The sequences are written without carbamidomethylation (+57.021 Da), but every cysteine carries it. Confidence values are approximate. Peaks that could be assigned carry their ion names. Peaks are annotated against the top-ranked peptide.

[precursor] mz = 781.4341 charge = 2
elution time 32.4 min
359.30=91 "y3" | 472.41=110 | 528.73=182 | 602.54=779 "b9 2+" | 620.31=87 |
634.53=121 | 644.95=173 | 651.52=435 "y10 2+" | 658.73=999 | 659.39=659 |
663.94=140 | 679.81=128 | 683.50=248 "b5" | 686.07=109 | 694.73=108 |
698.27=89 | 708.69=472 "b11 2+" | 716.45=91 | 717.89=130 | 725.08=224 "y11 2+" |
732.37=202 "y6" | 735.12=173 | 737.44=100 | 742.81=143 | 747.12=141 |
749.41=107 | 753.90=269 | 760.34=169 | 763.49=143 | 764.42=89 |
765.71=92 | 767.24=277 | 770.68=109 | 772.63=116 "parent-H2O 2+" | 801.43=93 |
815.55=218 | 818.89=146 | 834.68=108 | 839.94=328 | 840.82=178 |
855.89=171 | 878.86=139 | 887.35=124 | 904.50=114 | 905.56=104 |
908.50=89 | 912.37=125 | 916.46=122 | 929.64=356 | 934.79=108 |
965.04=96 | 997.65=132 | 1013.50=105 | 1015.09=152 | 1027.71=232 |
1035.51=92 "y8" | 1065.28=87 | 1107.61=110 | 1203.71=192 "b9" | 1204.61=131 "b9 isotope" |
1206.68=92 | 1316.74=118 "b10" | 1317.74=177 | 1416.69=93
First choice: IFHERFPFELVK
Estimated confidence: probable
Other contenders: IFHERFPFEIVK (outside chance)
Mass alone cannot separate the I and L versions.
Mods: none | Molecular formula: C77H112N18O17 | Cleavages seen: 8 of 11 | Order not shown by the fragments: H3-E4, P7-E9

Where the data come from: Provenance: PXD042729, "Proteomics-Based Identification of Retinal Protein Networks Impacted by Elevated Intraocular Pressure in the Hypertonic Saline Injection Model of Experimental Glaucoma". The sample under study is from Rattus norvegicus. Retinal protein extraction, reduction, alkylation and trypsin digestion; nanoLC on a 15 cm EASY-Spray PepMap C18 column with a 2 h gradient; data-dependent CID MS/MS on an LTQ Orbitrap Velos Pro; two technical repeats per sample. Recorded for this sample: strain: Brown Norway; material: retina. The digest was prepared with trypsin. Data acquired on LTQ Orbitrap Velos. Low-resolution MS/MS; allow 0.5 m/z on fragment masses.